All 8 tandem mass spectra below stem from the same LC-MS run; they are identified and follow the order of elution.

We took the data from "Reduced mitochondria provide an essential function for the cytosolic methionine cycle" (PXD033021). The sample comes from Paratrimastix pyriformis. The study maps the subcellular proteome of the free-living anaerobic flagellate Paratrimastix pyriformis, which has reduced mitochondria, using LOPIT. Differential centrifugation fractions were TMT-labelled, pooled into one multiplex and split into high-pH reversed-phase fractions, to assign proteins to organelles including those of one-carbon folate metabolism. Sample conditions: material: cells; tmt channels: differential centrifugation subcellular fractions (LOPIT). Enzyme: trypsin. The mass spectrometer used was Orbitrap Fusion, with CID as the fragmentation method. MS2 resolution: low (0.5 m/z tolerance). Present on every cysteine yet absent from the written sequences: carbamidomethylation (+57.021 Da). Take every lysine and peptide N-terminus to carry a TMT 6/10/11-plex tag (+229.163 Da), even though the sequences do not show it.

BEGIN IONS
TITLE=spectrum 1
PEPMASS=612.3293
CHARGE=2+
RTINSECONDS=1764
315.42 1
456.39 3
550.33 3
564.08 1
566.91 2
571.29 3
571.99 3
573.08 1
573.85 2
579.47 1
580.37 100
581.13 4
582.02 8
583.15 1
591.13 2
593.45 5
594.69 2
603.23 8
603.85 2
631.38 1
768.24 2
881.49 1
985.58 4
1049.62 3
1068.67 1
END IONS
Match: LIHHGM[Oxidation]DR (high)
Bonds covered: 3 of 7
Annotated peaks:
456.39,b(2) +LI
593.45,b(3) +H
1049.62,b(7)
603.23,precursor-H2O++

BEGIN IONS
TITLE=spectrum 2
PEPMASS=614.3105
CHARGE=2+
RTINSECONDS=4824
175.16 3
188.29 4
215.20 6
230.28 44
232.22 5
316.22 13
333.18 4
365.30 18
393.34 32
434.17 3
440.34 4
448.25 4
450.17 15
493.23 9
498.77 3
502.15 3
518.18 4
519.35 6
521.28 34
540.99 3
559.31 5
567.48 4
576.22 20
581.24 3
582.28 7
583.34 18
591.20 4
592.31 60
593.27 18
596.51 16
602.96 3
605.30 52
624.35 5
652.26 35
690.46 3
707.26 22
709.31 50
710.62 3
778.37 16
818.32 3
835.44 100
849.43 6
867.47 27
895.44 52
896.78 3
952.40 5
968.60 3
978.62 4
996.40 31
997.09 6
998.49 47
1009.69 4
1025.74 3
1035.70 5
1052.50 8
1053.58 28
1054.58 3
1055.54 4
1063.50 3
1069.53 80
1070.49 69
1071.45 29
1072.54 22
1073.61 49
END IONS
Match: YGAMGWTGR (very high)
Bonds covered: 8 of 8
Annotated peaks:
175.16,y(1) +R
232.22,y(2) +G
333.18,y(3) +T
519.35,y(4) +W
576.22,y(5) +G
707.26,y(6) +M
778.37,y(7) +A
835.44,y(8) +G
393.34,b(1) +Y
450.17,b(2) +G
521.28,b(3) +A
652.26,b(4) +M
709.31,b(5) +G
895.44,b(6) +W
996.40,b(7) +T
1053.58,b(8) +G
215.20,y(2)-NH3
316.22,y(3)-NH3
502.15,y(4)-NH3
559.31,y(5)-NH3
818.32,y(8)-NH3
365.30,a(1)
493.23,a(3)
624.35,a(4)
867.47,a(6)
605.30,precursor-H2O++
1054.58,b(8) isotope

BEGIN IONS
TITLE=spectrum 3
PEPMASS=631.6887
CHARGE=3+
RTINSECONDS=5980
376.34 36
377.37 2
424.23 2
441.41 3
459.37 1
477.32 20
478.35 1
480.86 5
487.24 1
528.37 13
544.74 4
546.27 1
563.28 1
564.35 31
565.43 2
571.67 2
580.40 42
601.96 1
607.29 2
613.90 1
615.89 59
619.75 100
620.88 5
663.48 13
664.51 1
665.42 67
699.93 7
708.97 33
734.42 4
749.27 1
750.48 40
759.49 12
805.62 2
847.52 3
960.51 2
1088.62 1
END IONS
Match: QMTQELQAAVSTK (very high)
Bonds covered: 8 of 12
Annotated peaks:
376.34,y(1) +K
477.32,y(2) +T
564.35,y(3) +S
663.48,y(4) +V
734.42,y(5) +A
805.62,y(6) +A
847.52,b(5)
960.51,b(6) +L
480.86,b(6)++
1088.62,b(7) +Q
544.74,b(7)++
580.40,b(8)++ +A
615.89,b(9)++ +A
665.42,b(10)++ +V
708.97,b(11)++ +S
699.93,b(11)-H2O++
750.48,b(12)-H2O++
759.49,b(12)++ or y(12)-H2O++
377.37,y(1) isotope
478.35,y(2) isotope
565.43,y(3) isotope
664.51,y(4) isotope

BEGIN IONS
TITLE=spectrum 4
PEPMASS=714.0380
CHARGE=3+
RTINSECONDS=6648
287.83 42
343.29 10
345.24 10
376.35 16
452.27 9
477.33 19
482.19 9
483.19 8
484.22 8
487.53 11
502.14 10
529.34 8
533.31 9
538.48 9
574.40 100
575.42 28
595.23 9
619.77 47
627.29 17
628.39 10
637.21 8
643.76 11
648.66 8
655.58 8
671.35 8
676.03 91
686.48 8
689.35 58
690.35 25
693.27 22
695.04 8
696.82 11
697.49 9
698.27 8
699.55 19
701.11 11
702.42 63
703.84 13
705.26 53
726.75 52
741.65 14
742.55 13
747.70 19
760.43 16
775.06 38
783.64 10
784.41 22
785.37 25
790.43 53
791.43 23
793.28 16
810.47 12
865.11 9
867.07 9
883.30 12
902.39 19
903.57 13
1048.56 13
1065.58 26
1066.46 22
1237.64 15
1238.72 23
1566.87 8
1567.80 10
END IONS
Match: IGGGIDCYDGLTDPTK (very high)
Bonds covered: 10 of 15
Annotated peaks:
376.35,y(1) +K
477.33,y(2) +T
574.40,y(3) +P
287.83,y(3)++
689.35,y(4) +D
345.24,y(4)++
790.43,y(5) +T
538.48,y(8)++ +DGL
1238.72,y(9) +Y
343.29,b(1) +I
627.29,b(5)
902.39,b(7) +DC
1065.58,b(8) +Y
533.31,b(8)++
1237.64,b(10) +DG
676.03,b(11)++ +L
726.75,b(12)++ +T
1566.87,b(13) +D
883.30,b(15)++ +PT
671.35,y(4)-H2O
529.34,y(8)-H2O++
775.06,b(13)-H2O++
619.77,y(9)++ or b(10)++
575.42,y(3) isotope
690.35,y(4) isotope
791.43,y(5) isotope

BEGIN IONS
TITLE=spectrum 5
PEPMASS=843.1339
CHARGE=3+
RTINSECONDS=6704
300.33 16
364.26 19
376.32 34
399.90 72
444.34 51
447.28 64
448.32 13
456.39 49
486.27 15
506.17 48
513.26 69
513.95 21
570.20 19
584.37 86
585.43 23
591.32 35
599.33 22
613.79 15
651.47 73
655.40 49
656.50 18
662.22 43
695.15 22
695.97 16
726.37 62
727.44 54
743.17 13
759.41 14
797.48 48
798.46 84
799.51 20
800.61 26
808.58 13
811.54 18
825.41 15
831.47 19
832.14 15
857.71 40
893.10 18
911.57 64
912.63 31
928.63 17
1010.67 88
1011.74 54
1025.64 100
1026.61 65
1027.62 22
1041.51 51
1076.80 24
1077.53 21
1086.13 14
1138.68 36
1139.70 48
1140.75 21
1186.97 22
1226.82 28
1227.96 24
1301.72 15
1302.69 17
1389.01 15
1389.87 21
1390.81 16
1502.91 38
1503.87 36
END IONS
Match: QAGLQALVQYSNPMAAAHAK (very high)
Bonds covered: 16 of 19
Annotated peaks:
376.32,y(1) +K
447.28,y(2) +A
584.37,y(3) +H
655.40,y(4) +A
726.37,y(5) +A
797.48,y(6) +A
1025.64,y(8) +PM
513.26,y(8)++
1139.70,y(9) +N
613.79,y(10)++ +S
759.41,y(12)++ +QY
486.27,b(3) +QAG
599.33,b(4) +L
300.33,b(4)++
798.46,b(6) +QA
911.57,b(7) +L
1010.67,b(8) +V
1138.68,b(9) +Q
1301.72,b(10) +Y
651.47,b(10)++
1502.91,b(12) +SN
800.61,b(13)++ +P
1041.51,b(18)++
743.17,b(12)-H2O++
695.15,b(11)++ or y(11)++
1076.80,b(19)++ or y(19)-H2O++
448.32,y(2) isotope
585.43,y(3) isotope
656.50,y(4) isotope
799.51,b(6) isotope
912.63,b(7) isotope
1011.74,b(8) isotope
1026.61,y(8) isotope
1140.75,y(9) isotope
1503.87,b(12) isotope

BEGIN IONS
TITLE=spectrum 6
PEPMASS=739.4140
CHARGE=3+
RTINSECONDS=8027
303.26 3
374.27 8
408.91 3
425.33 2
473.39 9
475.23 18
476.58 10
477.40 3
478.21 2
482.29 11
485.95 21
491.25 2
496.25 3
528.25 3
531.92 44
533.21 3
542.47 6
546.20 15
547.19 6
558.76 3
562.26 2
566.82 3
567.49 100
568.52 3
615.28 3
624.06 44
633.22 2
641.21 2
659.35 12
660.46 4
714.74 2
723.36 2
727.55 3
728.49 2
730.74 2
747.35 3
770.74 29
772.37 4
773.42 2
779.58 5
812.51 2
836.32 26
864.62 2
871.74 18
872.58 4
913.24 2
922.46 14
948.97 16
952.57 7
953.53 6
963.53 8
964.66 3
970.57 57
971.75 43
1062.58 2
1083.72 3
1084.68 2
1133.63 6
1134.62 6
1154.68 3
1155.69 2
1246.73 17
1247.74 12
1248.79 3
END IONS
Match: NFAANSEVALPTLLATAQR (very high)
Bonds covered: 12 of 18
Annotated peaks:
303.26,y(2) +QR
374.27,y(3) +A
475.23,y(4) +T
546.20,y(5) +A
659.35,y(6) +L
970.57,y(9) +PTL
485.95,y(9)++
1083.72,y(10) +L
542.47,y(10)++
1154.68,y(11) +A
491.25,b(2) +NF
562.26,b(3) +A
747.35,b(5) +AN
963.53,b(7) +SE
482.29,b(7)++
1062.58,b(8) +V
531.92,b(8)++
1133.63,b(9) +A
567.49,b(9)++
1246.73,b(10) +L
624.06,b(10)++
779.58,b(13)++ +PTL
836.32,b(14)++ +L
871.74,b(15)++ +A
922.46,b(16)++ +T
528.25,y(5)-H2O
952.57,y(9)-H2O
770.74,b(13)-H2O++
547.19,y(5) isotope
660.46,y(6) isotope
964.66,b(7) isotope
971.75,y(9) isotope
1084.68,y(10) isotope
1134.62,b(9) isotope
1155.69,y(11) isotope
1247.74,b(10) isotope

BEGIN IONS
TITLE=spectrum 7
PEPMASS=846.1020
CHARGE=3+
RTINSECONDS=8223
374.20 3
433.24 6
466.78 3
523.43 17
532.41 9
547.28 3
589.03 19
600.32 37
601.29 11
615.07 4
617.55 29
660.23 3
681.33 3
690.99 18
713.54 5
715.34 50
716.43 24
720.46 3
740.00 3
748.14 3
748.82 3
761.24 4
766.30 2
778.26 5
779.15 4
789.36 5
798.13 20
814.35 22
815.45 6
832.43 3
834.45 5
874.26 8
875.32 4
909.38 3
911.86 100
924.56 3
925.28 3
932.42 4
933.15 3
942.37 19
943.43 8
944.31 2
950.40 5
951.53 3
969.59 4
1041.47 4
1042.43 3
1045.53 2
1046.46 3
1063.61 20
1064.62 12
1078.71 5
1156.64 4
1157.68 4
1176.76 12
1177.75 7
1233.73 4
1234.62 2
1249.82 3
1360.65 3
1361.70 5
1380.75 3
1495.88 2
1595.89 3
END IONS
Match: QQEYATILGFDVQVDPEAQR (very high)
Bonds covered: 12 of 19
Annotated peaks:
374.20,y(3) +AQR
600.32,y(5) +PE
715.34,y(6) +D
814.35,y(7) +V
942.37,y(8) +Q
1041.47,y(9) +V
1156.64,y(10) +D
1360.65,y(12) +GF
778.26,b(4)
950.40,b(6) +AT
1063.61,b(7) +I
532.41,b(7)++
1176.76,b(8) +L
589.03,b(8)++
1233.73,b(9) +G
617.55,b(9)++
1380.75,b(10) +F
690.99,b(10)++
1495.88,b(11) +D
798.13,b(12)++ +V
911.86,b(14)++ +QV
832.43,b(5)-NH3
932.42,b(6)-H2O
1045.53,b(7)-H2O
1046.46,b(7)-NH3
601.29,y(5) isotope
716.43,y(6) isotope
815.45,y(7) isotope
943.43,y(8) isotope
951.53,b(6) isotope
1042.43,y(9) isotope
1064.62,b(7) isotope
1177.75,b(8) isotope
1234.62,b(9) isotope

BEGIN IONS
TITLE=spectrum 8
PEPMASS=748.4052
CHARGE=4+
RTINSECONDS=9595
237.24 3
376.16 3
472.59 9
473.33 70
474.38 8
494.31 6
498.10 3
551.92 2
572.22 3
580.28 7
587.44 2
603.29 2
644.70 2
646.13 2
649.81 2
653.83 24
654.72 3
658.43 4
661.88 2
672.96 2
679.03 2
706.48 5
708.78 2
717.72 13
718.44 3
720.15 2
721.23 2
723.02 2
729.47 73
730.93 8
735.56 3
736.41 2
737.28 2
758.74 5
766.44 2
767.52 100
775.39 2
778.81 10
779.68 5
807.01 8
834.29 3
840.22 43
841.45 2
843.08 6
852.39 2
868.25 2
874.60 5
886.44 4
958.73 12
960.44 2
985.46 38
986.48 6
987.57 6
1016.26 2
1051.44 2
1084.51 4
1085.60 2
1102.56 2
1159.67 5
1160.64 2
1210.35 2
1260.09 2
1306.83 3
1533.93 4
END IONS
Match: ILMASEIDGFQVPEGVDPAGYVPK (very high)
Bonds covered: 11 of 23
Annotated peaks:
473.33,y(2) +PK
237.24,y(2)++
735.56,y(4) +YV
729.47,y(12)++
778.81,y(13)++ +V
843.08,y(14)++ +Q
587.44,b(3) +ILM
658.43,b(4) +A
874.60,b(6) +SE
1102.56,b(8) +ID
1159.67,b(9) +G
1306.83,b(10) +F
653.83,b(10)++
1533.93,b(12) +QV
767.52,b(12)++
958.73,b(16)++
718.44,y(4)-NH3
807.01,b(13)-H2O++
474.38,y(2) isotope
736.41,y(4) isotope
1160.64,b(9) isotope